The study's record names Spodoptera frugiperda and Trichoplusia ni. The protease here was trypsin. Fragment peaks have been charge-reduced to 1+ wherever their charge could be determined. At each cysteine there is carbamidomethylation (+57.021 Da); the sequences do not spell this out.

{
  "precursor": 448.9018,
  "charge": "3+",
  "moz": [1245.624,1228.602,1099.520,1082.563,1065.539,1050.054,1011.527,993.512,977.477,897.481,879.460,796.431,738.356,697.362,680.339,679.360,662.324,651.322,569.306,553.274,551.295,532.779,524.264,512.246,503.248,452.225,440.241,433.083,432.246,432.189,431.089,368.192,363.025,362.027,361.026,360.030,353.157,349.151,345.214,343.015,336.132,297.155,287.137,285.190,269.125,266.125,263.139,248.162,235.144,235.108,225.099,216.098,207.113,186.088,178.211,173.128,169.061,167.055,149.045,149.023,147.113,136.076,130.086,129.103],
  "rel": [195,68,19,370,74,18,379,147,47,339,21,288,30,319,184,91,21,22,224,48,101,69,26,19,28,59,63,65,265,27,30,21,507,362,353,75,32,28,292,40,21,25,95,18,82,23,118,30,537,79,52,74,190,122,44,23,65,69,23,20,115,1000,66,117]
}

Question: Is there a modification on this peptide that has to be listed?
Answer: No.

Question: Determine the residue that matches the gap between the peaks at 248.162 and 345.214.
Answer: They sit 97.052 apart, and that matches proline (P) (residue mass 97.053).

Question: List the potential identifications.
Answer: VYANTVQHSPTK
P(correct): 99%

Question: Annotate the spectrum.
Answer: y1-H2O at 129.103; y1-NH3 at 130.086; immonium Y at 136.076; y1 at 147.113; int. AN at 186.088; int. YA-CO at 207.113; int. NT at 216.098; int. HS at 225.099; int. YA at 235.108; a2 at 235.144; y2 at 248.162; b2 at 263.139; int. QH at 266.125; int. ANT-H2O at 269.125; int. ANT at 287.137; y3 at 345.214; int. YAN at 349.151; int. QHS at 353.157; y4 at 432.246; y8-H2O^2+ at 440.241; int. VQHS at 452.225; y10-H2O^2+ at 532.779; y5-H2O at 551.295; y5 at 569.306; y6-H2O at 679.360; y6-NH3 at 680.339; y6 at 697.362; y7 at 796.431; y8-H2O at 879.460; y8 at 897.481; y9-H2O at 993.512; y9 at 1011.527; y10-NH3 at 1065.539; y10 at 1082.563; y11-NH3 at 1228.602; y11 at 1245.624

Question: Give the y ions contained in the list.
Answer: y1, y2, y3, y4, y5, y6, y7, y8, y9, y10 and y11.

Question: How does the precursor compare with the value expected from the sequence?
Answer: Theory gives m/z 448.9017; the error is then +0.2 ppm.